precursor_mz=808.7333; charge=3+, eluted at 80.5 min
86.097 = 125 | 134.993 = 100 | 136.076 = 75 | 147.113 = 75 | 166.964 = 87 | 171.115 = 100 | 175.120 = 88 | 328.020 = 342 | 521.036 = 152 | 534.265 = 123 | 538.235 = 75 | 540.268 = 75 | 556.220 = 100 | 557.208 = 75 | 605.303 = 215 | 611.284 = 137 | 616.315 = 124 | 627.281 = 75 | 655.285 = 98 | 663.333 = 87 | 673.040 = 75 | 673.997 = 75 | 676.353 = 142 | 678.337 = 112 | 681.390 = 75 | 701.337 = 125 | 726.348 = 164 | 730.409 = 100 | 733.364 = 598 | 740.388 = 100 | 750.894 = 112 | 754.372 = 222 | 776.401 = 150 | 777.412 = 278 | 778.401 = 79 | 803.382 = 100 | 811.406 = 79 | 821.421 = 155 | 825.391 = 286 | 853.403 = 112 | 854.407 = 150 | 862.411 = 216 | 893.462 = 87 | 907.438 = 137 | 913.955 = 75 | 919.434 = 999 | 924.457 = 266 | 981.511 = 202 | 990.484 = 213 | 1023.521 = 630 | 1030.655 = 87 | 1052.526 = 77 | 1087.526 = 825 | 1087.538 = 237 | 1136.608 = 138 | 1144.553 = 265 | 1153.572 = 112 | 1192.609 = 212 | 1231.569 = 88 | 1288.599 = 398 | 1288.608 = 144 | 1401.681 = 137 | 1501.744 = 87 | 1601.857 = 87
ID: AVYNYDVVVLGSGPAGEGAAMNAAK
Match confidence: 0.99
Not ruled out: n/a
Calculated monoisotopic mass: 2423.1791 Da
Mass error: -0.4 ppm
Stretches of unproven order: A1-V2, Y3-Y5, D6-V7, M21-A24
Peaks accounted for: imm(L/I) 86.097, imm(Y) 136.076, y1 147.113, b2 171.115, y5 534.265, y6 605.303, b5 611.284, y7 676.353, y16++ 701.337, y8 733.364, b7 825.391, y9 862.411, y10 919.434, b8 924.457, y11 990.484, b9 1023.521, y12 1087.526, b10 1136.608, y13 1144.553, y14 1231.569, y15 1288.599, y16 1401.681

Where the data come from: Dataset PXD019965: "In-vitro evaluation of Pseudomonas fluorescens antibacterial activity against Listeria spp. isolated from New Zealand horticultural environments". Sample from Pseudomonas fluorescens. Experimental condition: material: cells; medium: BHI broth; time: 24 h growth; extract: whole-cell lysate, tryptic digest. The peptides result from digestion with trypsin. The peptides were measured on TripleTOF 6600.